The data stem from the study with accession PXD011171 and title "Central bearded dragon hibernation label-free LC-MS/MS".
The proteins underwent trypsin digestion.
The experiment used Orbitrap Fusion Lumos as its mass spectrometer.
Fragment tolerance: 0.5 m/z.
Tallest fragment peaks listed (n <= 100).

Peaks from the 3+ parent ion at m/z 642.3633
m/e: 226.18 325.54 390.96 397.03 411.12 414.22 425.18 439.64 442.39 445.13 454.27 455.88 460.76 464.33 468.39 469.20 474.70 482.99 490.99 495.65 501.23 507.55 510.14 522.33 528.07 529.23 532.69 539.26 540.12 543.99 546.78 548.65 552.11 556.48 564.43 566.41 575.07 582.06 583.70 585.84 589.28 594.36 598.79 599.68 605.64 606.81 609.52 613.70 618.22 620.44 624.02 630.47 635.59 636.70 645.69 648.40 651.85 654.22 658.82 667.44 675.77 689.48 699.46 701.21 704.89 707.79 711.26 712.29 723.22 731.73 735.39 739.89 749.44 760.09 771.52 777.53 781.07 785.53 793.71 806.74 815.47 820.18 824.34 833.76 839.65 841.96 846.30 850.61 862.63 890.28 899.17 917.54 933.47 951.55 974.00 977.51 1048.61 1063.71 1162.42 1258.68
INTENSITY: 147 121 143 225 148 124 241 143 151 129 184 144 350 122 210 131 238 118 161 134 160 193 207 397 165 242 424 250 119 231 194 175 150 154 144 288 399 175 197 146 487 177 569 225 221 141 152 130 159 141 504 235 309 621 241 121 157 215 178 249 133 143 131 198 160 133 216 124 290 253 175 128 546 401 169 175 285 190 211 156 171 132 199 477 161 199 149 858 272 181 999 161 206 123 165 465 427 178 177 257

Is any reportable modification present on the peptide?
No, nothing to report.

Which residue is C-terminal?
L/I (leucine or isoleucine).

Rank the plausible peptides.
{"KPPTKDPLADLNIKDFL": "very strong, 99%"}

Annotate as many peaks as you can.
- y16^2, 899.17
- y15^2, 850.61
- prec-H2O^3, 636.70
- b16^3, 598.79
- y6, 749.44
- b11^2, 589.28
- y8, 977.51
- y9, 1048.61
- b10^2, 532.69
- y4, 522.33
- y5, 635.59
- y7, 862.63
- y11, 1258.68
- b6, 667.44
- b2, 226.18

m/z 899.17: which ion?
What appears at m/z 899.17 is y16^2, namely the last 16 residues (PPTKDPLADLNIKDFL), charge 2+.